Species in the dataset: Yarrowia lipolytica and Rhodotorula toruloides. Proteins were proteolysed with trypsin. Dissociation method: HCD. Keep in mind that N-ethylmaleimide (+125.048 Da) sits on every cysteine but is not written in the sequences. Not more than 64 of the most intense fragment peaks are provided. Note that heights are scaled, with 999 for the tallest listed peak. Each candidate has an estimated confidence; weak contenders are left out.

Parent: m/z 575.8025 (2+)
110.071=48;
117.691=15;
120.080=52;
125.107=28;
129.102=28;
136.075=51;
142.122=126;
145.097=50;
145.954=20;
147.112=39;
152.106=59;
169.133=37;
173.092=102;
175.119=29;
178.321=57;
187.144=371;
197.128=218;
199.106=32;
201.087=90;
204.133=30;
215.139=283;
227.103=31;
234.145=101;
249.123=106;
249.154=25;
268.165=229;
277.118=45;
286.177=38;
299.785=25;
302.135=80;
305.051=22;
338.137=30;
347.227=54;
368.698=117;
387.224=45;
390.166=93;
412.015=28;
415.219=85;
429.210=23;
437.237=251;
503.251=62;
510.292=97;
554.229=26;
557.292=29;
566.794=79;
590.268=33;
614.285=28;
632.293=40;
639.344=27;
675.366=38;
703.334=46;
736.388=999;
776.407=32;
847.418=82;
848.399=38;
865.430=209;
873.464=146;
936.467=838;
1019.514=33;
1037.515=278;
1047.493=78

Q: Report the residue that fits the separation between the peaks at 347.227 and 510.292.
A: Observed difference: 163.065. Matching residue: tyrosine (Y). Residue mass: 163.063.

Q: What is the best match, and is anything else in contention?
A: LTAEPEYISK, near certain

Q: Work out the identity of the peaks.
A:
mz,ion
736.388,y(6)
936.467,y(8)
187.144,a(2)
215.139,b(2)
1037.515,y(9)
268.165,b(3)-H2O
197.128,b(2)-H2O
865.430,y(7)
368.698,y(6)++
173.092,internal TA
234.145,y(2)
510.292,y(4)
390.166,internal PEY
201.087,internal AE
415.219,b(4)
847.418,y(7)-H2O
302.135,internal TAE
566.794,prec-H2O++
503.251,internal PEYI
347.227,y(3)
136.075,immonium Y
145.097,internal TA-CO
387.224,a(4)
147.112,y(1)
848.399,y(7)-NH3
286.177,b(3)
1019.514,y(9)-H2O
199.106,internal EP-CO
227.103,internal EP
129.102,y(1)-H2O